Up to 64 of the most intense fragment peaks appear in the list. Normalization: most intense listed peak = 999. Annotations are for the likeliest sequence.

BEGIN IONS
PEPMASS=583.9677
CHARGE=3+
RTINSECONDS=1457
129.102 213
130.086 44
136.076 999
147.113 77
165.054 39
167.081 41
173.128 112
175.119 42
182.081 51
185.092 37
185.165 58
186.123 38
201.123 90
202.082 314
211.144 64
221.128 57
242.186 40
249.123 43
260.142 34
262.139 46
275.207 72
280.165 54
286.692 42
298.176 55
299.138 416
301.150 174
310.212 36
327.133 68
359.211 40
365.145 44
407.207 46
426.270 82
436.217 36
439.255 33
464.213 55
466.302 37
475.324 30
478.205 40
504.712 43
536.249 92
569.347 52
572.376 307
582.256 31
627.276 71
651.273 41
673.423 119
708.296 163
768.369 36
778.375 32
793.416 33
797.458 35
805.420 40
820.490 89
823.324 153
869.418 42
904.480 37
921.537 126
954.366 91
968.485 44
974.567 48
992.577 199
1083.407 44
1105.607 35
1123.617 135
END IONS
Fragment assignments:
- imm. Y, 136.076
- a2, 299.138
- int(SN), 202.082
- y5, 572.376
- y1-H2O, 129.102
- y9, 992.577
- int(SNV), 301.150
- y10, 1123.617
- y8, 921.537
- y6, 673.423
- int(SL-CO), 173.128
- int(SL), 201.123
- y7, 820.490
- int(PSLK), 426.270
- y1, 147.113
- y2, 275.207
- b5, 627.276
- b2, 327.133
- int(TF-CO), 221.128
- int(PSL), 298.176
- int(YSNV), 464.213
- int(PSL-H2O), 280.165
- y9-H2O, 974.567
- y1-NH3, 130.086
- int(YSN), 365.145
- int(TF), 249.123
- y5++, 286.692
- int(PS-H2O), 167.081
- int(LK), 242.186
- int(PS), 185.092
- y10-H2O, 1105.607
- y4, 475.324
Top candidate: YYSNVMATFTPSLKK
Probability: 0.99
Modified residues: none
Calculated monoisotopic mass: 1748.8807 Da
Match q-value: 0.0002
Likely also present: MKVPLVEMDGDEMTR (3+), giving y1 175.119, b2 260.142, b3 359.211, y3 407.207, y4 536.249, b5 569.347, y5 651.273, y6 708.296, b7 797.458, y7 823.324, y8 954.366, y9 1083.407

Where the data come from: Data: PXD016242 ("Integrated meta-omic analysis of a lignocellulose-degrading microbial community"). The sample: organism: SEM1b microbial consortium (Ruminiclostridium thermocellum, Coprothermobacter proteolyticus, Methanothermobacter thermautotrophicus and others); material: cells from culture; medium: spruce cellulose medium; time: 13 h. The peptides result from digestion with trypsin. Mass spectrometer Q Exactive, fragmentation HCD.